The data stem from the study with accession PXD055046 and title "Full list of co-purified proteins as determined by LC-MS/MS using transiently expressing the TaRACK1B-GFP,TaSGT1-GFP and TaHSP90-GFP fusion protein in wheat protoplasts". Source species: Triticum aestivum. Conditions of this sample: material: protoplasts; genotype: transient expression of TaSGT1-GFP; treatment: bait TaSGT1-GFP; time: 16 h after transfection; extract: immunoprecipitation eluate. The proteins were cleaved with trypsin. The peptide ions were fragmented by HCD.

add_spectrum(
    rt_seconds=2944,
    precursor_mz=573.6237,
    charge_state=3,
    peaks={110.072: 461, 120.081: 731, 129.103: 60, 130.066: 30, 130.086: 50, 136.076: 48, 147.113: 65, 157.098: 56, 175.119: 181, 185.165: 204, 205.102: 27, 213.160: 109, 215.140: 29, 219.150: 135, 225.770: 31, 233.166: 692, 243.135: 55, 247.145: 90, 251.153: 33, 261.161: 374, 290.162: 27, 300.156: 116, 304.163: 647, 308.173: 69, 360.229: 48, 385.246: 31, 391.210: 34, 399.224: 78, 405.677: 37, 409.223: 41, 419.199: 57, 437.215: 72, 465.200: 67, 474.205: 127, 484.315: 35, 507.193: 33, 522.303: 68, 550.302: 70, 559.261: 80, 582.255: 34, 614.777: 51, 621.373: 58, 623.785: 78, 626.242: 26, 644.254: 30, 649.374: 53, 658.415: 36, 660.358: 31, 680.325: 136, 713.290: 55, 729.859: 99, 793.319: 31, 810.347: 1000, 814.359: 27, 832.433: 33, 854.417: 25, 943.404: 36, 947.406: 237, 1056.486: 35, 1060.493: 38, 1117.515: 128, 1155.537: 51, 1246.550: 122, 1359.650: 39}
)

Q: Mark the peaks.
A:
175.119 → y1 +R
304.163 → y2 +E
582.255 → y4 +YD
713.290 → y5 +M
810.347 → y6 +P
405.677 → y6^2+
947.406 → y7 +H
474.205 → y7^2+
1060.493 → y8 +L
1117.515 → y9 +G
559.261 → y9^2+
1246.550 → y10 +E
623.785 → y10^2+
1359.650 → y11 +I
680.325 → y11^2+
729.859 → y12^2+ +V
261.161 → b2 +IF
360.229 → b3 +V
793.319 → y6-17
465.200 → y7-18^2+
614.777 → y10-18^2+
233.166 → a2
185.165 → internal VI-28
213.160 → internal VI
215.140 → internal IE-28
219.150 → internal FV-28
243.135 → internal IE
247.145 → internal FV
251.153 → internal LH
300.156 → internal IEG
308.173 → internal GLH
399.224 → internal VIEG
437.215 → internal EGLH
507.193 → internal PMYD
110.072 → immonium H
120.081 → immonium F
136.076 → immonium Y

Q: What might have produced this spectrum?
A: IFVIEGLHPMYDER (confidence 99%)

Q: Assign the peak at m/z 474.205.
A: The ion at m/z 474.205 is y7^2+, corresponding to the last 7 residues (HPMYDER), charge 2+.

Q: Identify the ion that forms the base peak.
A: For m/z 810.347, the assignment is y6: the last 6 residues (PMYDER), charge 1+.

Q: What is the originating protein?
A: Phosphoribulokinase, chloroplastic (P26302), residues 174 to 187 (other genes whose proteins hold it: 2).